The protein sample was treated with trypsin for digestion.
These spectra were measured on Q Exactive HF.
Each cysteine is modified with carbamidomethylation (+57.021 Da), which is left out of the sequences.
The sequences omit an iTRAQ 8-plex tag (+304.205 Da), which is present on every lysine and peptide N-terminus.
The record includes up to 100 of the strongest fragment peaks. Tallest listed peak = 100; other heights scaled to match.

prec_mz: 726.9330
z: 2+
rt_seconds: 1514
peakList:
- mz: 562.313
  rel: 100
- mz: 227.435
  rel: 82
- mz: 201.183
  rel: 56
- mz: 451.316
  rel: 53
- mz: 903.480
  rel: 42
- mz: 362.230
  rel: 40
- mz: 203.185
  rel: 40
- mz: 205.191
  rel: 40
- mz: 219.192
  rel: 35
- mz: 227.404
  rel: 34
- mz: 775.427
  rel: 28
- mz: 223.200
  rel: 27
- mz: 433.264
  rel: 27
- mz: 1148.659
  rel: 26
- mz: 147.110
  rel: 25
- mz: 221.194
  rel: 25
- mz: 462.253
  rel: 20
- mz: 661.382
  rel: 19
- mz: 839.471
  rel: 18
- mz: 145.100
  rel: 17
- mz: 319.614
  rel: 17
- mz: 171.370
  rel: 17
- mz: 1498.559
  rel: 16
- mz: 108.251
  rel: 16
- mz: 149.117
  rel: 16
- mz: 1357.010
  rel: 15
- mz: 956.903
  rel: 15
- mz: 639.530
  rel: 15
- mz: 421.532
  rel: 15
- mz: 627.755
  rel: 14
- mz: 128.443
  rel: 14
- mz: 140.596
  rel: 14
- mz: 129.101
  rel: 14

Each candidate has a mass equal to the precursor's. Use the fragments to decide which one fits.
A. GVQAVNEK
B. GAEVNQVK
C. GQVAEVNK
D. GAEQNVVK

B fits best.

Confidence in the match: very strong, 99%
Assigned peaks: b_3 at 562.313 | y_1 at 451.316 | b_6 at 903.480 | b_1 at 362.230 | b_5 at 775.427 | b_2 at 433.264 | b_4 at 661.382